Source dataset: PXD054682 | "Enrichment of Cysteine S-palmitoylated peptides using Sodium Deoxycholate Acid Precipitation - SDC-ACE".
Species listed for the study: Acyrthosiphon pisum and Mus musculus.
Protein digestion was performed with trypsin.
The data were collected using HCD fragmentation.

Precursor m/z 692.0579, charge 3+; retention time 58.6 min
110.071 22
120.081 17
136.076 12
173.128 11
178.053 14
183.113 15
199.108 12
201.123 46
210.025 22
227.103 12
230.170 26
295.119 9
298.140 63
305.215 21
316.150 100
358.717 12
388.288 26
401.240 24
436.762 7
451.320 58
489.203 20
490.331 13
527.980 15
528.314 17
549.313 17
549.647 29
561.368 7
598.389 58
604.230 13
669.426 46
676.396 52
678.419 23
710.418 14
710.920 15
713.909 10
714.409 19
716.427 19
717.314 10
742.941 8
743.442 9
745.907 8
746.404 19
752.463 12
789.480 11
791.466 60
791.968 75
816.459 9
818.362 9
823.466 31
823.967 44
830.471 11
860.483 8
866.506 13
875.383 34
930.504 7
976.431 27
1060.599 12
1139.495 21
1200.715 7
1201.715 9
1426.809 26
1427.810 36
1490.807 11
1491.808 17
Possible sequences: {"LSDIPEGK[+304.2071]NM[+15.9949]AFK[+304.2071]": "99%"}
Modifications: a TMTpro tag on K8, oxidation on M10 and a TMTpro tag on K13
Molecular formula: C80[13C]14H154N18[15N]4O27S
Theoretical neutral mass: 2073.1426 Da
Precursor error: +4.5 ppm
Explained intensity: 52%
Bonds covered: 9 of 12
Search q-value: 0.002
Residues whose order the peaks leave open: L1-S2, P5-E6, G7-K8
Ions assigned:
y1	451.320
y2	598.389
y3	669.426
y4	816.459
y5	930.504
y7^2	710.418
y9^2	823.466
b2	201.123
b3	316.150
y4-CH4SO	752.463
y5-CH4SO	866.506
y7-CH4SO^2	678.419
y9-CH4SO^2	791.466
b2-H2O	183.113
b3-H2O	298.140
a2	173.128
internal PEGK[+304.2071]	716.427
internal PEGK[+304.2071]N	830.471
imm(F)	120.081
intact tag	305.215
y7^2 13C	710.920
y9-CH4SO^2 13C	791.968
y9^2 13C	823.967